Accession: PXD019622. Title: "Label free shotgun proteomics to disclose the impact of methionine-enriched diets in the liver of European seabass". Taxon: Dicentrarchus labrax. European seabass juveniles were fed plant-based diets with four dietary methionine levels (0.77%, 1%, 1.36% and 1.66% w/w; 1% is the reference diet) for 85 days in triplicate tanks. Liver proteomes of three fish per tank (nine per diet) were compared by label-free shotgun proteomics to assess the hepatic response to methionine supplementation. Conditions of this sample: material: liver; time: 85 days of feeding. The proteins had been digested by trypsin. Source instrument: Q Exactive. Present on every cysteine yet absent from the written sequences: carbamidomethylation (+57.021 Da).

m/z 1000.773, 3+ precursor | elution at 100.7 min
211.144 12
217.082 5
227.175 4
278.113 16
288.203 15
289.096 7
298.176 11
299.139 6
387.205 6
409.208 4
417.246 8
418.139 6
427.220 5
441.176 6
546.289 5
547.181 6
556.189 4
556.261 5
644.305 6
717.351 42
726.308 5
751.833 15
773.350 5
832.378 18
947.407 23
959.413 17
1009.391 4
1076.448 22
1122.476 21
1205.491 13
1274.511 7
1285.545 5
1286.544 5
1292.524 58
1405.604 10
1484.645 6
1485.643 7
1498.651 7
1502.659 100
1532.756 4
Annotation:
- 1502.659: y13
- 1292.524: y11
- 717.351: y6
- 947.407: y8
- 1076.448: y9
- 1122.476: b9
- 832.378: y7
- 959.413: b8
- 278.113: int YN
- 751.833: y13 2+
- 288.203: y2
- 1205.491: y10
- 211.144: int PI
- 298.176: int PIS
- 1405.604: y12
- 417.246: y3
- 289.096: int CQ
- 1485.643: y13-NH3
- 1498.651: b12
- 1274.511: y11-H2O
- 644.305: b5
- 418.139: int CQE
- 441.176: int YYN
- 387.205: b3
- 1484.645: y13-H2O
- 547.181: int CQEE
- 773.350: b6
- 546.289: y4
- 1286.544: b10 isotope
- 217.082: int SE
- 1285.545: b10
- 556.261: int PISEE
- 427.220: int PISE
- 227.175: b2
ID: LLCQEEGEYYNVPISEEDDGNEELR (confidence 99%)
Bond coverage: 18 of 24; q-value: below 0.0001; Protein match: Protein kinase C (prkcaa, A0A8C4HHG7); Protein's organism: Dicentrarchus labrax